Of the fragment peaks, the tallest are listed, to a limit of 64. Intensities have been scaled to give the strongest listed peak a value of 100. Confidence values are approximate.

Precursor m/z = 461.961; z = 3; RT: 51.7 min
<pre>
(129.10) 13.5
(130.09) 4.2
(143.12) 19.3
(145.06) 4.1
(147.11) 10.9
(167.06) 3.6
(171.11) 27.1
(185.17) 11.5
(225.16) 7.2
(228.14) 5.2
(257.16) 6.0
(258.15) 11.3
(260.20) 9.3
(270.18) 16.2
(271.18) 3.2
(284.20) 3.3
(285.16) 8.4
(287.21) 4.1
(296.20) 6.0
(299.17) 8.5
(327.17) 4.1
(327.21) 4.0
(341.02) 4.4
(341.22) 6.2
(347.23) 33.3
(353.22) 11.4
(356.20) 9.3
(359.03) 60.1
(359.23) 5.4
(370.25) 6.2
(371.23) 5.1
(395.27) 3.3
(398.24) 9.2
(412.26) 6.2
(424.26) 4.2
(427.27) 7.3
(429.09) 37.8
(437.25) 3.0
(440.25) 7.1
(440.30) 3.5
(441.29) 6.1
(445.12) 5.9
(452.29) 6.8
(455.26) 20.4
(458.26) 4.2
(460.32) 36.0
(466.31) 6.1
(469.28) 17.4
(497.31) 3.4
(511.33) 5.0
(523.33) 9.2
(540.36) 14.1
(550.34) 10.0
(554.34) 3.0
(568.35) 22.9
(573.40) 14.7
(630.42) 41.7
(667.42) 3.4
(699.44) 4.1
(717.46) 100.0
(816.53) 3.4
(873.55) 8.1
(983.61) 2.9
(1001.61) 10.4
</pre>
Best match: VAVIGAGVSGLISLK
Assignment confidence: 99%
Molecular formula: C63H114N16O18
Calculated monoisotopic mass: 1382.8497 Da
Explained intensity: 61%
Protein match: Flavin-containing monooxygenase 2 (FMO2, Q99518)
Location: 5-19
Species: Homo sapiens
Measured neutral mass: 1382.861 Da
Order not shown by the fragments: V1-A2, G5-A6
Annotation: 717.46: y7; 630.42: y6; 460.32: y4; 347.23: y3; 171.11: b2; 568.35: b7; 143.12: a2; 270.18: b3; 573.40: y5; 540.36: a7; 129.10: y1-18; 258.15: int. SGL; 147.11: y1; 1001.61: y11; 550.34: b7-18; 260.20: y2; 299.17: int. IGAG; 285.16: int. GAGV; 873.55: y9; 341.22: int. AVIG; 359.23: y7^2+; 228.14: int. AGV; 371.23: int. SGLI; 511.33: b6; 130.09: y1-17; 287.21: y5^2+; 145.06: int. SG; 699.44: y7-18; 816.53: y8; 667.42: b8; 284.20: int. AVI

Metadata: Taxonomy: Homo sapiens. Enzymatic digestion was performed using trypsin. MS/MS fragmentation: HCD.